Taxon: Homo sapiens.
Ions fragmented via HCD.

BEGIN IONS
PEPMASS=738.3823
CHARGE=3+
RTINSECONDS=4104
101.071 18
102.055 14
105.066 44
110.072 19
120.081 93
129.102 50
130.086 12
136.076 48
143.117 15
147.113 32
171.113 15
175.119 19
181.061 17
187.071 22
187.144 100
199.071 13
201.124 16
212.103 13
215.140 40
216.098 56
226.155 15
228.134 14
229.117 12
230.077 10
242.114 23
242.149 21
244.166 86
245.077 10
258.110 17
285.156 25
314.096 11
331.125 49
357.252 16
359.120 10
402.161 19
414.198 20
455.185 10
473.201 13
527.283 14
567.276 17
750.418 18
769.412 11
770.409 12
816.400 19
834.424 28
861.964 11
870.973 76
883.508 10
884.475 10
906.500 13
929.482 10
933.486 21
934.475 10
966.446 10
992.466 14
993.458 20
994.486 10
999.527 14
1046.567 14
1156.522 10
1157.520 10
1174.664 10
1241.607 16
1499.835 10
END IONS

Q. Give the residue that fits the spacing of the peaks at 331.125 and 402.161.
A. That is a gap of 71.036, so it matches alanine (A) (residue mass 71.037).

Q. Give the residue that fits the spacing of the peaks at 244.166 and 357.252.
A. Observed difference: 113.086. Matching residue: leucine or isoleucine (L/I). Residue mass: 113.084.

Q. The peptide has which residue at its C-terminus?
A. The residue is lysine (K).

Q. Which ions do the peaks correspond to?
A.
y1 147.113
y2 244.166
y3 357.252
y8 834.424
y9 933.486
y10 1046.567
y11 1174.664
y14 1499.835
y14^2 750.418
y17^2 870.973
y18^2 906.500
y20^2 999.527
b2 216.098
b3 331.125
b4 402.161
b5 473.201
y1-H2O 129.102
y1-NH3 130.086
y2-H2O 226.155
y8-H2O 816.400
y17-H2O^2 861.964
b2-NH3 199.071
b3-NH3 314.096
b5-H2O 455.185
internal PGS 242.114
internal DAA 258.110
internal PGSPLD 567.276
immonium Q 101.071

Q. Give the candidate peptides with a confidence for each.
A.
1. SQDAAPGSPLDKLVSSTSDLPK (99%)

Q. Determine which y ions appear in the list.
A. y1, y2, y3, y8, y9, y10, y11, y14, y17, y18 and y20.

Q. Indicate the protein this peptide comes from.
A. Hydroxymethylglutaryl-CoA synthase, mitochondrial (HMGCS2, P54868), residues 426 to 447.

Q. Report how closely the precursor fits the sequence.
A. The m/z should be 738.3814 in theory, so the error is +1.2 ppm.

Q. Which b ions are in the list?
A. b2, b3, b4 and b5.